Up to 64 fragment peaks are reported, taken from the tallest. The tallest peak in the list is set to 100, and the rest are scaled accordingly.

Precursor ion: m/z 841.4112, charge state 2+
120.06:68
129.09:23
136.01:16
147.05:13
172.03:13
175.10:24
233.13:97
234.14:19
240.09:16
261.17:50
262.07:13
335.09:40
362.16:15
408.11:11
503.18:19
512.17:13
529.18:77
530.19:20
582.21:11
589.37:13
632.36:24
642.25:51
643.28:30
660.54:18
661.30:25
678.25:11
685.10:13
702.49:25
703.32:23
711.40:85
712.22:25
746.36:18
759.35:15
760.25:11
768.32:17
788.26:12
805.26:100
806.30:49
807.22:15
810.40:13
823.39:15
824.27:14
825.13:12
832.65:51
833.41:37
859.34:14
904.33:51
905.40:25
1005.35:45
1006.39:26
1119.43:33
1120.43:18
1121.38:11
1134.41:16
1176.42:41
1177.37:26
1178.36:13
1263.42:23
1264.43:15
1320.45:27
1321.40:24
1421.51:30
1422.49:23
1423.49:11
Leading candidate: FLTGSGNTVYLH(cam)C(cam)R, 0.90
Modified residues: carbamidomethylation on H12 and carbamidomethylation on C13 | Molecular formula: C73H112N22O22S | Calculated mass: 1680.8042 Da | Precursor mass error: +2.2 ppm | Backbone bonds with an ion: 12 of 13 | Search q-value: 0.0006 | Protein match: ZP domain-containing protein (A0A913X4J0) | Residues: 252-265 | Organism: Exaiptasia diaphana | Precursor neutral mass: 1680.808 Da | Order not fixed by the main ion series: F1-L2
Peaks accounted for: 805.26 y5 | 233.13 a2 | 711.40 y12++ | 529.18 y3 | 904.33 y6 | 642.25 y4 | 832.65 parent-H2O++ | 261.17 b2 | 806.30 y5 13C | 1005.35 y7 | 1176.42 y9 | 335.09 y2 | 1119.43 y8 | 1421.51 y12 | 1320.45 y11 | 1006.39 y7 13C | 1177.37 y9 13C | 905.40 y6 13C | 1321.40 y11 13C | 632.36 y10++ | 175.10 y1 | 1263.42 y10 | 1422.49 y12 13C | 530.19 y3 13C | 503.18 y7++ | 1120.43 y8 13C | 136.01 immonium Y | 1264.43 y10 13C | 362.16 b3 | 859.34 b9-H2O | 512.17 y3-NH3 | 788.26 y5-NH3

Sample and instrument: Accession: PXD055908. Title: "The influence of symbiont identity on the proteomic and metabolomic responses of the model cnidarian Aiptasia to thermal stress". Derived from Exaiptasia diaphana. The sample: material: host tissue fraction (symbionts removed). Cleavage enzyme: trypsin. Fragmentation was carried out by HCD, with Orbitrap Fusion Lumos as the instrument. Fragment m/z values are accurate only to about 0.5.